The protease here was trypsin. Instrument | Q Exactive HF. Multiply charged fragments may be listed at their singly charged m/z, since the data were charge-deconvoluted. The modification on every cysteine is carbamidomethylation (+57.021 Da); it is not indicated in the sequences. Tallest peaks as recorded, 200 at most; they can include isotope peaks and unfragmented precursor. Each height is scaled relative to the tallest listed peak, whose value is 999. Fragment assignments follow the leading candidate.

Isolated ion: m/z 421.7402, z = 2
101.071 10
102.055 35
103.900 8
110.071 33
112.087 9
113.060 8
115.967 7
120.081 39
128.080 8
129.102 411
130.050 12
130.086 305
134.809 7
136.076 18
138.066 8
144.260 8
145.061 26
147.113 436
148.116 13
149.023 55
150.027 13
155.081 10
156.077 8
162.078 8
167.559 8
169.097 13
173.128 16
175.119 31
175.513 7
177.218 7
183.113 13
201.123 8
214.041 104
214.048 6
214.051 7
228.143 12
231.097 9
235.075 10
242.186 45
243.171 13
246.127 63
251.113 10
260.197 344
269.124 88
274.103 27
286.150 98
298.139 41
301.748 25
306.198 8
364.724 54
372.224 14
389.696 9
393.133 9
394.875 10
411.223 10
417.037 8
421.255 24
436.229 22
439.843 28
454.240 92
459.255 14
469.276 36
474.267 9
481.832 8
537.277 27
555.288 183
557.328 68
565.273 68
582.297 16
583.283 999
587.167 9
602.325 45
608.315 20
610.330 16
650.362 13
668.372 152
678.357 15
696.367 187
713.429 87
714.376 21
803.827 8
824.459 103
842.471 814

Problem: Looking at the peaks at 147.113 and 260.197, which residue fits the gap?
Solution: Peak-to-peak difference 113.084; matches leucine or isoleucine (L/I), residue mass 113.084.

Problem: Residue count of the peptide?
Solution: Number of residues: 7.

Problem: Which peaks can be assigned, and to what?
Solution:
147.113,y1
260.197,y2
557.328,y5
713.429,y6
286.150,b2
454.240,b4
583.283,b5
696.367,b6
129.102,y1-H2O
130.086,y1-NH3
242.186,y2-H2O
243.171,y2-NH3
269.124,b2-NH3
436.229,b4-H2O
565.273,b5-H2O
678.357,b6-H2O
102.055,a1
555.288,a5
668.372,a6
842.471,p
169.097,internal-PA
298.139,internal-PAE
411.223,internal-PAEI
112.087,imm(R-NH3)
148.116,y1 13C

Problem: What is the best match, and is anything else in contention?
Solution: {"Q[+0.9840]RPAEIK": "99%"}

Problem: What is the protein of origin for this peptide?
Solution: Keratin, type I cytoskeletal 14 (KRT14, P02533), residues 154 to 160.

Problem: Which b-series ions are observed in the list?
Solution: b2, b4, b5 and b6.